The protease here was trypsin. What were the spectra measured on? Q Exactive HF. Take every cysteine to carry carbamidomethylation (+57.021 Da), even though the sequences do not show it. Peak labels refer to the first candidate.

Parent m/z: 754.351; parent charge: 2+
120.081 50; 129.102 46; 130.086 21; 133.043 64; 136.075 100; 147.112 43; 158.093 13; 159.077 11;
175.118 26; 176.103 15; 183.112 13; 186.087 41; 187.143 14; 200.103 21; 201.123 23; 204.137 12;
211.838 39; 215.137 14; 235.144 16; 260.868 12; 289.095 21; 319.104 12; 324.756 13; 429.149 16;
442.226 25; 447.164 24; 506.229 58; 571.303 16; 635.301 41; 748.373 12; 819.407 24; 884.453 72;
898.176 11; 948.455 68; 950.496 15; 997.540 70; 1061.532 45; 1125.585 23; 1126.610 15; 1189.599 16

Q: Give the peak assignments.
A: 884.453 (y8-CH4SO), 997.540 (y9-CH4SO), 948.455 (y8), 133.043 (imm(C(cam))), 1061.532 (y9), 635.301 (y5), 175.118 (y1), 447.164 (b5), 819.407 (y7), 1125.585 (y11-CH4SO), 289.095 (internal CGA), 429.149 (b5-H2O), 1189.599 (y11), 158.093 (y1-NH3), 748.373 (y6), 319.104 (b3), 159.077 (b2)

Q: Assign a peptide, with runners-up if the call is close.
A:
1) TGCGAIEAIM[Oxidation]QGQR: 0.99

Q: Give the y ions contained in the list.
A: y1, y5, y6, y7, y8, y9 and y11.